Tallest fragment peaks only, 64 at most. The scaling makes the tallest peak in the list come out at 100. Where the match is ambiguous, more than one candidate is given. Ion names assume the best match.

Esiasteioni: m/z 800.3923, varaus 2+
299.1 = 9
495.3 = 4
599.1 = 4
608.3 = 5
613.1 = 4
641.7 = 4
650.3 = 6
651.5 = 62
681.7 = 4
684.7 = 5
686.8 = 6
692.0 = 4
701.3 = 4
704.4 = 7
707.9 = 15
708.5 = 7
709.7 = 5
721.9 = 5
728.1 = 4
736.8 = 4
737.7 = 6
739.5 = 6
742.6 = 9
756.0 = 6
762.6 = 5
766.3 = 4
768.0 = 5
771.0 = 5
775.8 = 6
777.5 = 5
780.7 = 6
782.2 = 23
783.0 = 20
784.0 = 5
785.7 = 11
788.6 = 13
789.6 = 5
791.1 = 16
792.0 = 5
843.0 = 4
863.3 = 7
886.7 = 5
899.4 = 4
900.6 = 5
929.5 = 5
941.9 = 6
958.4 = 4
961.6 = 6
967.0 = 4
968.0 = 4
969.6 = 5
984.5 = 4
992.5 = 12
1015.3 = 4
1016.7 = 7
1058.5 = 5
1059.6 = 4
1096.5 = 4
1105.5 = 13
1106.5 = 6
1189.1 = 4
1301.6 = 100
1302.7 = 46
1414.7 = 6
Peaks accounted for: y7 863.3, y8 +E 992.5, y9 +L 1105.5, y11 +PV 1301.6, y11^2+ 651.5, y12 +I 1414.7, y12^2+ 707.9, b3 +GQI 299.1, b5 +PV 495.3, b6 +L 608.3, b10 1096.5, precursor-18^2+ 791.1, y9 isotope 1106.5, y11 isotope 1302.7
Peptide candidates: {"GQIPVLEDEDEDLK": "80%"}
Measured neutral mass: 1598.770 Da

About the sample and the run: In terms of species, the sample is from Ceratopteris richardii. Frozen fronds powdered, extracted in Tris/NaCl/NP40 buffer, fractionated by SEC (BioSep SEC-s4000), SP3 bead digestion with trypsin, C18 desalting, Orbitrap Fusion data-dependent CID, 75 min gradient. Digestion enzyme: trypsin. Spectra from Orbitrap Fusion. Fragment tolerance: 0.5 m/z.